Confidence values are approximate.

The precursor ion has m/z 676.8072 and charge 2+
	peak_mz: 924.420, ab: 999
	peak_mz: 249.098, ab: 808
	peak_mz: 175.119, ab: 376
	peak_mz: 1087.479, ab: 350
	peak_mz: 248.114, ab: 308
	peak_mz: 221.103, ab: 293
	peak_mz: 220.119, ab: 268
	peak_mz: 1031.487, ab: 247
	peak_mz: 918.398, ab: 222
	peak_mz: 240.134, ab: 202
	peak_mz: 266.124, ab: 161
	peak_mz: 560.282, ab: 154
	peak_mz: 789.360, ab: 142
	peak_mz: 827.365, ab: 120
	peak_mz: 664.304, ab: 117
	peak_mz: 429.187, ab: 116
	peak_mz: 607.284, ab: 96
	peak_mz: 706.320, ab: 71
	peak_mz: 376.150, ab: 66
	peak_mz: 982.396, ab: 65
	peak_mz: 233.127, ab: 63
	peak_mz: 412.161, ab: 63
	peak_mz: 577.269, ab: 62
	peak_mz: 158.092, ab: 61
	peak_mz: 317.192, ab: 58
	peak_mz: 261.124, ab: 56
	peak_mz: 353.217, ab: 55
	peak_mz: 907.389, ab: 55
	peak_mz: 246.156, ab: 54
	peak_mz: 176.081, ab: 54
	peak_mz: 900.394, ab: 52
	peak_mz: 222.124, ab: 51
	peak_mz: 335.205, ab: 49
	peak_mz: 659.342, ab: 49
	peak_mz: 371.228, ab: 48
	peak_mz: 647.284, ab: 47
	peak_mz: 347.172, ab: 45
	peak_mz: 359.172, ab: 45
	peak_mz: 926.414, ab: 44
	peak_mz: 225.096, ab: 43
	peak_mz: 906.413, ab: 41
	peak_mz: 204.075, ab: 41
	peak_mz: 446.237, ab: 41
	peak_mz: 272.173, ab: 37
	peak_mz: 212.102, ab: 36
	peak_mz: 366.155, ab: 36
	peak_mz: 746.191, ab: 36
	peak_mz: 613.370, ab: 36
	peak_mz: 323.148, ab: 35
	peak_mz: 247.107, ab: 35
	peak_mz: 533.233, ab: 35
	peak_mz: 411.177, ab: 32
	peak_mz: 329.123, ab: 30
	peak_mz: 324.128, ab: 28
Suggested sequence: QHYPYGGPYDR (confidence 99%)
Modifications: none
Monoisotopic mass: 1351.5945 Da
Explained intensity: 60%
Cleavages seen: 7 of 10
From protein: AT-rich interactive domain-containing protein 1A (ARID1A, O14497)
Species: Homo sapiens
Neutral mass: 1351.600 Da
Peak annotations: 175.119 [y1]; 607.284 [y5]; 664.304 [y6]; 827.365 [y7]; 924.420 [y8]; 1087.479 [y9]; 266.124 [b2]; 429.187 [b3]; 900.394 [b8]; 158.092 [y1-NH3]; 533.233 [y4-NH3]; 906.413 [y8-H2O]; 907.389 [y8-NH3]; 248.114 [b2-H2O]; 249.098 [b2-NH3]; 411.177 [b3-H2O]; 412.161 [b3-NH3]; 212.102 [internal GGP]; 233.127 [internal YP-CO]; 261.124 [internal YP]; 376.150 [internal PYD]

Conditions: Organism: Homo sapiens. Sample details: material: cells; extract: streptavidin pull-down of biotinylated proteins. For digestion, trypsin was used. Acquired on Q Exactive HF. Fragment peaks have been charge-reduced to 1+ wherever their charge could be determined.